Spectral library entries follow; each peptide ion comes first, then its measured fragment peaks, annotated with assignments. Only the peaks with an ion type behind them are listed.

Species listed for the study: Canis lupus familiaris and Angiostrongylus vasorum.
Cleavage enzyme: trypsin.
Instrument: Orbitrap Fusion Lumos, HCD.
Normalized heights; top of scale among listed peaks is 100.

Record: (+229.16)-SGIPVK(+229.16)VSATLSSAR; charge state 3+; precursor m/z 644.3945
158.092(7%) y1-NH3
175.118(23%) y1
229.129(7%) y2-NH3
230.169(37%) intact tag
289.207(4%) a1
316.161(6%) y3-NH3
317.201(6%) b1
374.223(27%) b2
459.312(34%) a3
487.306(56%) b3
520.846(24%) b6++
570.380(21%) b7++
613.895(11%) b8++
624.876(10%) y10++
634.350(5%) y6
638.390(25%) parent-H2O+++
649.415(21%) b9++
683.426(6%) b5
690.933(12%) b10-H2O++
699.938(39%) b10++
705.386(10%) y7
713.931(7%) y12-H2O++
722.936(100%) y12++
756.480(12%) b11++
790.991(8%) b12-H2O++
792.419(23%) y8
799.996(18%) b12++
807.990(12%) y14++
811.523(6%) int(PVK(+229.16)VSA)
834.507(17%) b13-H2O++
843.513(10%) b13++
870.021(7%) b14-H2O++
891.487(25%) y9
1248.741(8%) y10
1444.864(28%) y12
Confidence in the match: 99%

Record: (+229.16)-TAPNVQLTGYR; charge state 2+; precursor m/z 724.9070
136.075(7%) imm Y
158.092(9%) y1-NH3
175.119(25%) y1
212.103(7%) int(PN)
221.092(5%) int(GY)
230.170(52%) intact tag
303.223(14%) a1
311.171(11%) int(PNV)
321.156(6%) y2-NH3
331.218(47%) b1
374.260(19%) a2
378.178(7%) y3-NH3
384.244(7%) b2-H2O
395.204(7%) y3
402.255(51%) b2
439.229(6%) int(PNVQ)
479.225(7%) y4-NH3
496.251(7%) y4
552.315(5%) int(PNVQL)
592.311(4%) y5-NH3
609.336(6%) y5
613.351(46%) b4
684.425(10%) a5
712.419(23%) b5
715.902(23%) parent-H2O++
716.395(9%) parent-NH3++
737.393(8%) y6
812.484(4%) a6
836.462(8%) y7
840.478(28%) b6
925.569(5%) a7
933.476(6%) y8-NH3
950.506(12%) y8
953.563(9%) b7
1030.534(5%) y9-NH3
1047.558(100%) y9
1054.612(5%) b8
1101.575(4%) y10-NH3
1111.630(8%) b9
1118.596(51%) y10
Confidence in the match: 99%

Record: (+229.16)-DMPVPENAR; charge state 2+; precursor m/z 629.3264
175.118(45%) y1
199.107(17%) int(PE-CO)
227.102(22%) int(PE)
230.170(69%) intact tag
341.144(18%) int(PEN)
343.172(28%) y3-NH3
345.197(77%) b1
360.198(37%) y3
476.237(39%) b2
537.266(22%) int(PVPEN)
569.267(38%) y5-NH3
573.291(17%) b3
586.294(42%) y5
644.362(20%) a4
672.359(85%) b4
782.414(77%) y7
898.449(22%) b6
913.454(100%) y8
Confidence in the match: 99%